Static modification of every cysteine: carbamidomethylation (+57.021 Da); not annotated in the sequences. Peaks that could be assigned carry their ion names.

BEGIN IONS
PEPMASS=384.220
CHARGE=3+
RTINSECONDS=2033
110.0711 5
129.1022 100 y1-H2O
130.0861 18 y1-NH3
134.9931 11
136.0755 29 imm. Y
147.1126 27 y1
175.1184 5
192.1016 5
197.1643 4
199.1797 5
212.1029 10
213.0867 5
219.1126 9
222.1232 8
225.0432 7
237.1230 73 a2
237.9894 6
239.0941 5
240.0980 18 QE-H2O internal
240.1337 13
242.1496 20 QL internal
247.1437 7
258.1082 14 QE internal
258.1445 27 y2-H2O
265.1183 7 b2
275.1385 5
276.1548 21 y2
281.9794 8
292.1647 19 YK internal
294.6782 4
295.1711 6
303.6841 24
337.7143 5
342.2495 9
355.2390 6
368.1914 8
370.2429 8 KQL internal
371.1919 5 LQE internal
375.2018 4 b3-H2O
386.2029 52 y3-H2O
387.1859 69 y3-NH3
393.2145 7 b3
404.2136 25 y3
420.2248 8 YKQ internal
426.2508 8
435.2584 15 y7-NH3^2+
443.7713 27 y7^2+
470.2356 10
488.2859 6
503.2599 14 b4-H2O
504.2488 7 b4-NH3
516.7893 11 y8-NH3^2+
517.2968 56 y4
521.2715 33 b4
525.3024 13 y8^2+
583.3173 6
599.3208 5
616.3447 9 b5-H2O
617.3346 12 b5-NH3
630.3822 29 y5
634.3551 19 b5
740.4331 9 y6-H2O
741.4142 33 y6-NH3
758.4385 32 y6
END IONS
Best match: TYKQLLQEK
Confidence in the match: high, 99%
Mods: none | Elemental formula: C52H87N13O16 | Monoisotopic mass: 1149.6394 Da | Matched intensity: 80% | Precursor neutral mass: 1149.638 Da | Order not shown by the fragments: none

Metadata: The sample comes from Homo sapiens. Proteins were subjected to digestion with trypsin. Precursors were fragmented using HCD.